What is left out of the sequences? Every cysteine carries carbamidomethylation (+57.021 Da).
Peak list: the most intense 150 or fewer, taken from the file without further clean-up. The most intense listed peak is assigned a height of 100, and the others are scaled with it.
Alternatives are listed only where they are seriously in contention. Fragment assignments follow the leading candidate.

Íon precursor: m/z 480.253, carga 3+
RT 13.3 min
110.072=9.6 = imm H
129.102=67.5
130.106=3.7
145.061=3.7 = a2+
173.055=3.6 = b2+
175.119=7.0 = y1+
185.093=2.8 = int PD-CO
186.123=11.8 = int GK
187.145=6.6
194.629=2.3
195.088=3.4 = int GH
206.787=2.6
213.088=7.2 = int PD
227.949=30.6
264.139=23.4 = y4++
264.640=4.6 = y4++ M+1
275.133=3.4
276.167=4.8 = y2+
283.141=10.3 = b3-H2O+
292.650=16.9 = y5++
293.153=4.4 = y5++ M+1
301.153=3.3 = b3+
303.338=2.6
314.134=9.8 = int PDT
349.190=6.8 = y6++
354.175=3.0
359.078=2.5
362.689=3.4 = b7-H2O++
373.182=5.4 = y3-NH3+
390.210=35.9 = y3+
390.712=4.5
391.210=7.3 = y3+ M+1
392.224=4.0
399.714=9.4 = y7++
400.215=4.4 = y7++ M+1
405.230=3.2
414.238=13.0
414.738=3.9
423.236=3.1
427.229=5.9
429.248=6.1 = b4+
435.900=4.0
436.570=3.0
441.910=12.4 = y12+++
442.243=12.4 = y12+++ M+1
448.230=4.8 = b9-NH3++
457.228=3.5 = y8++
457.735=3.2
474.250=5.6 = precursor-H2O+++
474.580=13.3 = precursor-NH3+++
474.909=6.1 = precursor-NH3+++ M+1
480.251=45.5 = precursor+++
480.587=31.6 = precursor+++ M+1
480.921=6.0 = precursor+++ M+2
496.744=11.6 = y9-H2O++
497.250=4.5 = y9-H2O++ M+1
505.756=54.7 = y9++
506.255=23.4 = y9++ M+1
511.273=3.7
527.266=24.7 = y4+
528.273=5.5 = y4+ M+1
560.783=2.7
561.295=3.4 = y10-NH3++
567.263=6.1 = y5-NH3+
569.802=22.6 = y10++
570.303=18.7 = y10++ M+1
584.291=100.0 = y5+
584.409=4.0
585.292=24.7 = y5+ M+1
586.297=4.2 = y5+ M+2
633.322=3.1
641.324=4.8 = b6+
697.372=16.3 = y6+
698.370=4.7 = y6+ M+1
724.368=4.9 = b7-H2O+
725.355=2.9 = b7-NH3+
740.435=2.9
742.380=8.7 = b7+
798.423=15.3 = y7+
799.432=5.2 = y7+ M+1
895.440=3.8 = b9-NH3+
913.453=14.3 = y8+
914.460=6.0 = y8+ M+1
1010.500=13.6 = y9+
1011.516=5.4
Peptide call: DGKKPDTLGHNTR - 99%
Monoisotopic mass: 1437.7324 Da
Backbone bonds with an ion: 12 of 12
Measured neutral mass: 1437.737 Da
Residues whose order the peaks leave open: none

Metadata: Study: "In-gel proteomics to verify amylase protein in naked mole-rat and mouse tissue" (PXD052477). Species listed for the study: Mus musculus and Heterocephalus glaber. Conditions of this sample: extract: in-gel tryptic digest. Proteins were subjected to digestion with trypsin. Instrument and fragmentation method: Orbitrap Exploris 480, HCD.